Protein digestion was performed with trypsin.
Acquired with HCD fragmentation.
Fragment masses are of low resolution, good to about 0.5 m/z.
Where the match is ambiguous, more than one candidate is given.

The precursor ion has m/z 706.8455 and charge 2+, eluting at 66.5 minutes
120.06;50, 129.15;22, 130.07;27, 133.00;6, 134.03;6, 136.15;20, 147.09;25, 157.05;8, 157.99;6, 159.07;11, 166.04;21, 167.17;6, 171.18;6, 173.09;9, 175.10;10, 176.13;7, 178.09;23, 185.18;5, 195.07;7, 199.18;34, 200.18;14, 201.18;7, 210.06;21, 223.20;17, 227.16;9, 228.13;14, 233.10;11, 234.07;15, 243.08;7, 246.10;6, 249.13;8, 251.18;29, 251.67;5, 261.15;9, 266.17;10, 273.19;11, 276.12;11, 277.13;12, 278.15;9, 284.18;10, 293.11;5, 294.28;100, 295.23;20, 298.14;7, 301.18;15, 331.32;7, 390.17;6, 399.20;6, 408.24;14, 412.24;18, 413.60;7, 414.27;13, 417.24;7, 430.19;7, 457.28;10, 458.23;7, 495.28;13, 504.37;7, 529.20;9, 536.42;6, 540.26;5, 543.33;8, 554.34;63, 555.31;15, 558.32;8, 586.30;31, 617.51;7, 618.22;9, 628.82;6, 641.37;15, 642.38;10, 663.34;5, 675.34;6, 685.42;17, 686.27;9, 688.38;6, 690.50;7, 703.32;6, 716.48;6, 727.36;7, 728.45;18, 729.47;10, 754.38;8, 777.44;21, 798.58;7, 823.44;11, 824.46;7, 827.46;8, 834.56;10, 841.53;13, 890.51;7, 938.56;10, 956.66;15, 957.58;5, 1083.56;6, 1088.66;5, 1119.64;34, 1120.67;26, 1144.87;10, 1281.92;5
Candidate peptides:
#1 [Carbamyl]-LHYEVSSPYFK | weak, 60%
Fragment assignments: 120.06 [F immonium]; 129.15 [a1 or y1-H2O]; 136.15 [Y immonium]; 147.09 [y1]; 157.05 [b1]; 266.17 [a2]; 294.28 [y2 or b2]; 414.27 [y7(2+)]; 457.28 [b3 or y3]; 536.42 [y4-H2O]; 554.34 [y4]; 555.31 [y4+i]; 558.32 [a4]; 586.30 [b4]; 641.37 [y5]; 685.42 [b5]; 686.27 [b5+i]; 728.45 [y6]; 729.47 [y6+i]; 754.38 [b6-H2O]; 827.46 [y7]; 841.53 [b7-H2O]; 938.56 [b8-H2O or y8-H2O]; 956.66 [y8]; 957.58 [y8+i]; 1119.64 [y9]; 1120.67 [y9+i]